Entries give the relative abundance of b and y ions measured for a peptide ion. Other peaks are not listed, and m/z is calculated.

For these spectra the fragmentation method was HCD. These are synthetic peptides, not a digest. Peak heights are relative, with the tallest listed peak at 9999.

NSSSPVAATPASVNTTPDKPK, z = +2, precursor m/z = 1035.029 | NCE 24
202.082 1300 "b2+" / 244.166 800 "y2+" / 372.261 1500 "y3+" / 572.267 800 "b6+" / 584.340 2600 "y5+" / 643.305 1100 "b7+"
685.388 600 "y6+" / 714.342 900 "b8+" / 815.389 3000 "b9+" / 847.460 6298 "y17++" / 890.976 2099 "y18++" / 900.479 1000 "y8+"
934.492 1600 "y19++" / 983.479 700 "b11+" / 1254.669 9999 "y12+" / 1355.717 4499 "y13+" / 1426.754 3300 "y14+" / 1497.791 2400 "y15+"
1693.912 2099 "y17+"

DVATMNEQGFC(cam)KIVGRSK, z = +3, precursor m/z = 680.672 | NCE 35
147.113 2099 "y1+" / 215.103 9999 "b2+" / 234.145 500 "y2+" / 286.140 2700 "b3+" / 387.187 1100 "b4+" / 390.246 400 "y3+"
447.267 4499 "y4+" / 474.276 300 "y8++" / 546.336 3798 "y5+" / 547.811 400 "y9++" / 576.321 1000 "y10++" / 640.351 1500 "y11++"
659.420 2500 "y6+" / 704.872 1500 "y12++" / 761.893 4399 "y13++" / 787.515 900 "y7+" / 827.414 3701 "y14++" / 877.937 3000 "y15++"
913.456 4199 "y16++" / 947.545 1200 "y8+" / 1094.614 600 "y9+" / 1151.635 1600 "y10+" / 1279.694 500 "y11+"

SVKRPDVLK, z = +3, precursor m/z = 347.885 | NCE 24
147.113 1042 "y1+" / 187.108 937 "b2+" / 236.156 208 "b4++" / 260.197 208 "y2+" / 342.195 937 "b6++" / 359.265 417 "y3+"
364.227 521 "y6++" / 391.730 625 "b7++" / 428.274 9999 "y7++" / 448.272 833 "b8++" / 477.808 1042 "y8++" / 571.345 208 "y5+"
683.383 208 "b6+" / 727.446 208 "y6+" / 782.452 521 "b7+"

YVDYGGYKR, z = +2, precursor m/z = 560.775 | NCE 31
175.119 1999 "y1+" / 263.139 1899 "b2+" / 372.195 300 "y6++" / 378.166 1500 "b3+" / 429.709 1500 "y7++" / 479.243 800 "y8++"
523.299 800 "y4+" / 580.320 2900 "y5+" / 743.383 3200 "y6+" / 858.410 9999 "y7+" / 957.479 1200 "y8+"

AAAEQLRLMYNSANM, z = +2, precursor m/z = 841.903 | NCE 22
143.081 435 "b2+" / 150.058 435 "y1+" / 214.119 652 "b3+" / 264.101 9779 "y2+" / 335.138 1522 "y3+" / 343.161 652 "b4+"
422.170 2391 "y4+" / 471.220 870 "b5+" / 536.213 2391 "y5+" / 574.300 652 "b10++" / 584.304 1305 "b6+" / 631.322 2174 "b11++"
674.838 3696 "b12++" / 699.277 3479 "y6+" / 710.356 2391 "b13++" / 735.347 435 "y12++" / 740.405 2391 "b7+" / 767.378 5654 "b14++"
770.866 217 "y13++" / 830.317 870 "y7+" / 853.489 2827 "b8+" / 943.401 652 "y8+" / 984.530 9999 "b9+" / 1099.502 1305 "y9+"
1147.593 5434 "b10+" / 1212.586 652 "y10+" / 1261.636 3261 "b11+" / 1340.645 435 "y11+" / 1348.668 1522 "b12+" / 1419.705 5000 "b13+"

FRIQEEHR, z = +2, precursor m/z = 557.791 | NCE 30
175.119 6201 "y1+" / 304.177 400 "b2+" / 312.178 9999 "y2+" / 441.220 1400 "y3+" / 470.735 500 "b7++" / 570.263 1200 "y4+"
674.362 2500 "b5+" / 698.322 1000 "y5+" / 803.405 7900 "b6+" / 811.406 2700 "y6+" / 940.464 4799 "b7+"

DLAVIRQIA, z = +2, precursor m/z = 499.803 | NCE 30
203.139 400 "y2+" / 229.118 8197 "b2+" / 300.155 6098 "b3+" / 331.198 200 "y3+" / 350.229 200 "y6++" / 398.737 300 "b7++"
399.224 900 "b4+" / 455.279 200 "b8++" / 487.299 1899 "y4+" / 600.383 7597 "y5+" / 668.409 700 "b6+" / 699.451 6298 "y6+"
770.488 9999 "y7+" / 796.468 2400 "b7+"

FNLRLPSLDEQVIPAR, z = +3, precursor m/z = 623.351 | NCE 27
172.108 300 "y3++" / 175.119 700 "y1+" / 228.650 200 "y4++" / 246.156 200 "y2+" / 262.119 1400 "b2+" / 342.214 500 "y6++"
343.209 8700 "y3+" / 371.224 200 "b6++" / 375.203 200 "b3+" / 406.735 200 "y7++" / 414.740 500 "b7++" / 456.293 9999 "y4+"
471.282 400 "b8++" / 520.790 200 "y9++" / 528.795 2199 "b9++" / 531.304 800 "b4+" / 555.361 8300 "y5+" / 593.317 3200 "b10++"
612.833 500 "y11++" / 644.388 2199 "b5+" / 657.346 4099 "b11++" / 669.375 100 "y12++" / 683.420 3501 "y6+" / 706.880 2199 "b12++"
741.441 200 "b6+" / 747.425 400 "y13++" / 763.422 200 "b13++" / 803.967 1100 "y14++" / 812.462 1200 "y7+" / 828.473 1500 "b7+"
860.989 500 "y15++" / 927.489 1200 "y8+" / 941.557 2300 "b8+" / 1040.573 100 "y9+" / 1056.584 2500 "b9+" / 1185.626 1600 "b10+"
1313.685 800 "b11+" / 1412.753 400 "b12+"

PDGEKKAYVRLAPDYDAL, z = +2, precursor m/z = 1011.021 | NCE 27
399.151 3635 "b4+" / 527.246 1817 "b5+" / 655.341 2727 "b6+" / 693.309 4545 "y6+" / 726.378 1817 "b7+" / 764.346 909 "y7+"
770.910 6362 "b14++" / 852.441 1817 "b15++" / 904.981 7270 "y16++" / 909.955 9999 "b16++" / 945.473 8183 "b17++" / 988.510 1817 "b9+"
1033.531 1817 "y9+" / 1132.600 1817 "y10+" / 1257.695 1817 "b11+" / 1295.663 3635 "y11+" / 1328.732 4545 "b12+" / 1366.700 5454 "y12+"
1494.795 3635 "y13+"

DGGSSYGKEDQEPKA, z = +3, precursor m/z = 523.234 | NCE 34
173.056 5600 "b2+" / 218.150 1800 "y2+" / 230.077 3000 "b3+" / 315.203 9999 "y3+" / 317.109 700 "b4+" / 444.245 600 "y4+"
472.738 900 "y8++" / 501.249 5097 "y9++" / 572.304 1500 "y5+" / 582.780 5000 "y10++" / 626.296 4899 "y11++" / 669.812 2300 "y12++"
698.323 3401 "y13++" / 726.834 1500 "y14++" / 816.373 2199 "y7+" / 881.364 400 "b9+" / 944.468 400 "y8+" / 1001.490 2099 "y9+"
1164.553 300 "y10+"

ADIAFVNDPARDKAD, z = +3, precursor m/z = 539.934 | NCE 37
134.045 400 "y1+" / 187.071 1999 "b2+" / 205.082 600 "y2+" / 300.155 3200 "b3+" / 333.177 300 "y3+" / 371.193 600 "b4+"
386.701 2900 "y7++" / 444.215 300 "y8++" / 448.204 200 "y4+" / 501.236 1300 "y9++" / 550.770 1800 "y10++" / 604.305 300 "y5+"
624.304 1100 "y11++" / 659.823 900 "y12++" / 675.342 400 "y6+" / 772.395 9999 "y7+" / 887.422 1300 "y8+" / 1001.465 3401 "y9+"
1100.533 1100 "y10+" / 1247.601 100 "y11+"

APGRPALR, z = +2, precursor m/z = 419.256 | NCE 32
169.097 1323 "b2+" / 175.119 9999 "y1+" / 226.119 441 "b3+" / 240.140 147 "b5++" / 288.203 294 "y2+" / 306.701 735 "y5++"
335.211 882 "y6++" / 359.240 147 "y3+" / 382.220 2353 "b4+" / 383.738 3381 "y7++" / 456.293 8676 "y4+" / 479.272 441 "b5+"
550.310 735 "b6+" / 663.394 3088 "b7+" / 669.415 294 "y6+" / 766.468 294 "y7+"